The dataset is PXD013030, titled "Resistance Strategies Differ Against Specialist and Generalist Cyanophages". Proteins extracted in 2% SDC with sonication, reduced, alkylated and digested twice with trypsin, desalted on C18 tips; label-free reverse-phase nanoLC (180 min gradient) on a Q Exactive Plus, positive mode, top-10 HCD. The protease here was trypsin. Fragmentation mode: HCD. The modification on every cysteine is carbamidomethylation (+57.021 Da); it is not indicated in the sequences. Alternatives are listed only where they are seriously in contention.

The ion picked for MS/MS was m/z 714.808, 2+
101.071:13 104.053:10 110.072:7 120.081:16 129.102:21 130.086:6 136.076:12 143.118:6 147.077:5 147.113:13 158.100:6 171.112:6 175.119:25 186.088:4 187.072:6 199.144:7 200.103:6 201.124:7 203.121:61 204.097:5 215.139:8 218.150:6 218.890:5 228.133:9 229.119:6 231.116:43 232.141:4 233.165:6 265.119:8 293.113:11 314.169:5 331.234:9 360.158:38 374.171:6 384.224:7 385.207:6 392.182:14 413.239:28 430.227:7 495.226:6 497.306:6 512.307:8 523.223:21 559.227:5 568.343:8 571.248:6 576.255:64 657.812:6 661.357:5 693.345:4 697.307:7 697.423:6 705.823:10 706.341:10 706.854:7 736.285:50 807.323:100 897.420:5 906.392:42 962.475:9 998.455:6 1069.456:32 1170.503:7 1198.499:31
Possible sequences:
#1 MVEYVACPSCGR (prob. 0.99)
Mods: only the fixed ones | Matched intensity: 66% | Backbone bonds with an ion: 8 of 11 | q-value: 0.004 | Residues the ladder does not order: M1-V2, P8-C10
Peak annotations: 104.053 (imm(M)); 136.076 (imm(Y)); 143.118 (int VA-CO); 171.112 (int VA); 175.119 (y1); 201.124 (int VE-CO); 203.121 (a2); 229.119 (int VE); 231.116 (b2); 232.141 (y2); 265.119 (int EY-CO); 293.113 (int EY); 360.158 (b3); 374.171 (int VEY-H2O); 392.182 (int VEY); 495.226 (a4); 523.223 (b4); 559.227 (y5-NH3); 576.255 (y5); 736.285 (y6); 807.323 (y7); 906.392 (y8); 1069.456 (y9); 1198.499 (y10)